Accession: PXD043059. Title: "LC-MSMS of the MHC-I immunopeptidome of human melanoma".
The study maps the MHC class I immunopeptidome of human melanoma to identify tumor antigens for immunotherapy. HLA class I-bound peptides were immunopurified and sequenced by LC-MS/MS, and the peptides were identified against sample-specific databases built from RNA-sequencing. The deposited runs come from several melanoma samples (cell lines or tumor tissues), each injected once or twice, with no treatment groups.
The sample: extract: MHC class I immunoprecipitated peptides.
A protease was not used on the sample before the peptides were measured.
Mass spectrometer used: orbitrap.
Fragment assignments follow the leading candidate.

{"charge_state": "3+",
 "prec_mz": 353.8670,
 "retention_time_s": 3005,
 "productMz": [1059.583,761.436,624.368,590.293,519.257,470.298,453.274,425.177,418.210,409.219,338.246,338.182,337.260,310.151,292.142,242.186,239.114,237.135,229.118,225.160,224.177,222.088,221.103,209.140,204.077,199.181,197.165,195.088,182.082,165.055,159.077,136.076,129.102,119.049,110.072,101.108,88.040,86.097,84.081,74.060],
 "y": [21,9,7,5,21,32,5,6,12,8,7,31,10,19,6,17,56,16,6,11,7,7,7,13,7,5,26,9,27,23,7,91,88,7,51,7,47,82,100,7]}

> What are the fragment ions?
| m/z | ion |
|---|---|
| 182.082 | y1 +Y |
| 418.210 | y3 +HV |
| 519.257 | y4 +T |
| 590.293 | y5 +A |
| 242.186 | b2 +KL |
| 470.298 | b4 +LD |
| 224.177 | b2-H2O |
| 225.160 | b2-NH3 |
| 337.260 | b3-H2O |
| 338.246 | b3-NH3 |
| 453.274 | b4-NH3 |
| 624.368 | b6-H2O |
| 761.436 | b7-H2O |
| 101.108 | a1 |
| 1059.583 | parent |
| 209.140 | int(HV-CO) |
| 221.103 | int(TH-H2O) |
| 229.118 | int(LD) |
| 237.135 | int(HV) |
| 239.114 | int(TH) |
| 292.142 | int(ATH-H2O) |
| 310.151 | int(ATH) |
| 338.182 | int(THV) |
| 409.219 | int(ATHV) |
| 425.177 | int(DATH) |
| 74.060 | immonium T |
| 84.081 | immonium K-NH3 |
| 86.097 | immonium L/I |
| 88.040 | immonium D |
| 110.072 | immonium H |
| 136.076 | immonium Y |

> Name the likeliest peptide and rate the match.
1) KLLDATHVY [firm, 99%]

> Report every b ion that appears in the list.
b2 and b4.